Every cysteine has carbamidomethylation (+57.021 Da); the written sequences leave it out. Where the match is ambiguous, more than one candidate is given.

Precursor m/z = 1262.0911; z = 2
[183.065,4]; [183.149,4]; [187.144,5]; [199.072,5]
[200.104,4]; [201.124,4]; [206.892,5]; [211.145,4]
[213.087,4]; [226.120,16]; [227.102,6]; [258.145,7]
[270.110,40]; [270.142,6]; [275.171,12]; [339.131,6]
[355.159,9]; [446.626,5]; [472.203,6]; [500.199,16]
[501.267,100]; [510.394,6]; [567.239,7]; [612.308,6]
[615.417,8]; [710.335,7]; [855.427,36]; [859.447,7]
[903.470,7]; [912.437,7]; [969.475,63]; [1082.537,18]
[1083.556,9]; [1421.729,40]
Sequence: VETGSEPGDTEPLELGGPGAEPEQK (highly likely)
Modified residues: none; Monoisotopic mass: 2522.1660 Da; Mass error: +0.6 ppm; Explained intensity: 80%; Measured neutral mass: 2522.168 Da
Peak identities: 183.149 = internal PL-CO, 201.124 = a2, 211.145 = internal PL, 226.120 = internal PGA, 227.102 = internal EP, 258.145 = y2-NH3, 270.110 = internal PGD, 275.171 = y2, 355.159 = internal PEQ, 500.199 = internal PGDTE, 501.267 = y4, 612.308 = y5-H2O, 855.427 = y8, 912.437 = y9, 969.475 = y10, 1082.537 = y11, 1421.729 = y14

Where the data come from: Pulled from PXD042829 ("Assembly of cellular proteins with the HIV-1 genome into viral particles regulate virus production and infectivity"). The material is from Homo sapiens. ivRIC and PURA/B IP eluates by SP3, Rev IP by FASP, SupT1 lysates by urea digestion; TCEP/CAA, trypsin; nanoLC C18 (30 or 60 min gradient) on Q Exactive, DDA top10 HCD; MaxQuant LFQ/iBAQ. Sample conditions: strain: SupT1; material: Flag immunoprecipitate from cell lysate. The proteins were cleaved with trypsin. Instrument: Q Exactive. Fragment m/z values are singly charged equivalents where a charge could be assigned, and as recorded otherwise.